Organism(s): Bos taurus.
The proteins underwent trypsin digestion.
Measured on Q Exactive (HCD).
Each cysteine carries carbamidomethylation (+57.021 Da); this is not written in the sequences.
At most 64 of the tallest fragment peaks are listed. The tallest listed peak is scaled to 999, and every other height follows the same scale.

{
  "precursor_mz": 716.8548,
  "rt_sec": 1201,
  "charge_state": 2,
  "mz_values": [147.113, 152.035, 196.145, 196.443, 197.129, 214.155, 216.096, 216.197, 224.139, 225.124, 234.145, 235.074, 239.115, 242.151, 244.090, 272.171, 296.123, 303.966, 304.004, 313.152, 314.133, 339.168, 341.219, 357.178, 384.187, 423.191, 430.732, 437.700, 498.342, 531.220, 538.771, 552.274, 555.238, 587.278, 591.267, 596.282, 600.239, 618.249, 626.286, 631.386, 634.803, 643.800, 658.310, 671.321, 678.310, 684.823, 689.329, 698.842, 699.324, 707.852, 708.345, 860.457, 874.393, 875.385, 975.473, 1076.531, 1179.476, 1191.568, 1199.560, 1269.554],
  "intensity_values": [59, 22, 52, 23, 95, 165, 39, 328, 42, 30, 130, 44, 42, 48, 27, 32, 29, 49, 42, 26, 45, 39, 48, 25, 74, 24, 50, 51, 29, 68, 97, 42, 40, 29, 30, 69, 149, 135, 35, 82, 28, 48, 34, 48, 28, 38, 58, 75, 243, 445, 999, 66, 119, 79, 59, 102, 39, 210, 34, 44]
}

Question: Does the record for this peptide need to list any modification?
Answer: None.

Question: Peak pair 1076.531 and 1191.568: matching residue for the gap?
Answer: Here the gap is 115.037, a match for aspartate (D) with its residue mass of 115.027.

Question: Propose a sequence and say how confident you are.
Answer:
- QIDTDNDRQLSK, almost certain, 99%

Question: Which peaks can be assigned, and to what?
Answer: 147.113 y(1) | 214.155 a(2) | 224.139 b(2)-H2O | 225.124 b(2)-NH3 | 234.145 y(2) | 242.151 b(2) | 339.168 b(3)-H2O | 357.178 b(3) | 430.732 y(7)++ | 538.771 y(9)++ | 555.238 b(5)-H2O | 587.278 y(10)-H2O++ | 596.282 y(10)++ | 631.386 y(5) | 634.803 b(11)-H2O++ | 643.800 b(11)++ | 707.852 prec-H2O++ | 708.345 prec-NH3++ | 860.457 y(7) | 975.473 y(8) | 1076.531 y(9) | 1191.568 y(10) | 1199.560 b(10) | 1269.554 b(11)-NH3

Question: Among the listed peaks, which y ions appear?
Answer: y1, y2, y5, y7, y8, y9 and y10.

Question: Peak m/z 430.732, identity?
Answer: What appears at m/z 430.732 is y(7)++, namely the last 7 residues (NDRQLSK), charge 2+.